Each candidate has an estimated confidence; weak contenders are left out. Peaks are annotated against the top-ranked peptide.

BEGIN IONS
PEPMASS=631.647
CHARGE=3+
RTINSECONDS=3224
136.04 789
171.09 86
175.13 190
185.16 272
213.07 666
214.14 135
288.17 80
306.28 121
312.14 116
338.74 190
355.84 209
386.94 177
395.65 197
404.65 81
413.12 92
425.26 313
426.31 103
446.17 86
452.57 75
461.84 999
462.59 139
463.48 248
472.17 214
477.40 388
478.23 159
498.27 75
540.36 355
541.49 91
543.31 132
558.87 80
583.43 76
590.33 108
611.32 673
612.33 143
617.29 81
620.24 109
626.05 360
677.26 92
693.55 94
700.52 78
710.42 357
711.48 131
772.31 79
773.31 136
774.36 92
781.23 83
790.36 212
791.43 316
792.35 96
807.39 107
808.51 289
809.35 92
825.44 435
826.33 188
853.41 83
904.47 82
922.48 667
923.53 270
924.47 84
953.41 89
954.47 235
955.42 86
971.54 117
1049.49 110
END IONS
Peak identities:
- 136.04: immonium Y
- 175.13: y1
- 213.07: y3 2+
- 288.17: y2
- 306.28: y5 2+
- 355.84: y6 2+
- 425.26: y3
- 426.31: y3 13C
- 461.84: y8 2+
- 477.40: b8-H2O 2+
- 540.36: y4
- 541.49: y4 13C
- 543.31: y9 2+
- 590.33: b5-NH3
- 611.32: y5
- 612.33: y5 13C
- 677.26: b12 2+ or b6-NH3
- 700.52: y12 2+
- 710.42: y6
- 711.48: y6 13C
- 790.36: b7-H2O
- 807.39: y7-H2O
- 825.44: y7
- 904.47: y8-H2O
- 922.48: y8
- 923.53: y8 13C
- 971.54: b8
Top candidate: QLDHLSNYPDVADHLR
Match probability: 0.99
PTMs: none
Molecular formula: C82H125N25O27
Theoretical neutral mass: 1891.9177 Da
Explained intensity: 60%
Bonds covered: 10 of 15
Neutral mass: 1891.919 Da
Residues the ladder does not order: Q1-H4, L5-N7

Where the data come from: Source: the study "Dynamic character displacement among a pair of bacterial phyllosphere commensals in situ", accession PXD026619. The study covers Rhizobium sp. Leaf68 and Sphingomonas sp. Leaf257. Peptides were produced with trypsin as the protease. The mass spectrometer used was Orbitrap Fusion, with HCD as the fragmentation method. Low-resolution MS/MS; allow 0.5 m/z on fragment masses.